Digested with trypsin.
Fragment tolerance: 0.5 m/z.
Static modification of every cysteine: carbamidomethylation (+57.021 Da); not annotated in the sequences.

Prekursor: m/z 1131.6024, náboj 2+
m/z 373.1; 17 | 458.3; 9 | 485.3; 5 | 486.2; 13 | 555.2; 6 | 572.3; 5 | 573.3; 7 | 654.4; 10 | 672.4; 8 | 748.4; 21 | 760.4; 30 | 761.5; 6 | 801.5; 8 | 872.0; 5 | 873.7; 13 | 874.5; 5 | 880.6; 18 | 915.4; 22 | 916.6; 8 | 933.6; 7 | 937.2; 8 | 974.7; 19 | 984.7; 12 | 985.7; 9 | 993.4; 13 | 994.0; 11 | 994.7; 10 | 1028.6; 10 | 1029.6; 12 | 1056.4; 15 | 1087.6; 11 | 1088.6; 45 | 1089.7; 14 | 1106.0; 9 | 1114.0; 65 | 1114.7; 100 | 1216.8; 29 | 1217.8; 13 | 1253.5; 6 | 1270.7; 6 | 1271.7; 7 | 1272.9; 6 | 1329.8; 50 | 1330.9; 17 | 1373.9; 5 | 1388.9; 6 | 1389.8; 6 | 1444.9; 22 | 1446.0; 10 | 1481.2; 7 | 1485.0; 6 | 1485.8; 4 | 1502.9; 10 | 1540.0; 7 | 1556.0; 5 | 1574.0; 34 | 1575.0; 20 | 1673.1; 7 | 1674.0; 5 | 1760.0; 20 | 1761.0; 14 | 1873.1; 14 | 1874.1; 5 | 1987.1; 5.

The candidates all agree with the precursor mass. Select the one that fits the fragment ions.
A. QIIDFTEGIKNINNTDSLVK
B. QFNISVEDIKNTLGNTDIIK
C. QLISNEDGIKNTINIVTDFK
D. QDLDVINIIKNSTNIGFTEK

QFNISVEDIKNTLGNTDIIK (B). Matched fragment ions of the b and y series: 1 for A, 19 for B, 1 for C and 2 for D.

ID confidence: 99%
Ions assigned:
- b3-NH3, 373.1
- b4-H2O, 485.3
- b4-NH3, 486.2
- b5-H2O, 572.3
- b5-NH3, 573.3
- b6-NH3, 672.4
- y7, 760.4
- y7 iso1, 761.5
- b7-NH3, 801.5
- y8, 873.7
- y16²⁺, 880.6
- b8-H2O, 915.4
- b8, 933.6
- y17²⁺, 937.2
- y9, 974.7
- y18²⁺, 994.0
- b9-H2O, 1028.6
- b9-NH3, 1029.6
- y10, 1088.6
- y10 iso1, 1089.7
- y11, 1216.8
- y11 iso1, 1217.8
- b11-H2O, 1270.7
- b11-NH3, 1271.7
- y12, 1329.8
- y12 iso1, 1330.9
- b12, 1389.8
- y13, 1444.9
- y13 iso1, 1446.0
- b13-H2O, 1485.0
- b13, 1502.9
- y14-H2O, 1556.0
- y14, 1574.0
- y14 iso1, 1575.0
- y15, 1673.1
- b15, 1674.0
- y16, 1760.0
- y16 iso1, 1761.0
- y17, 1873.1
- y17 iso1, 1874.1
- y18, 1987.1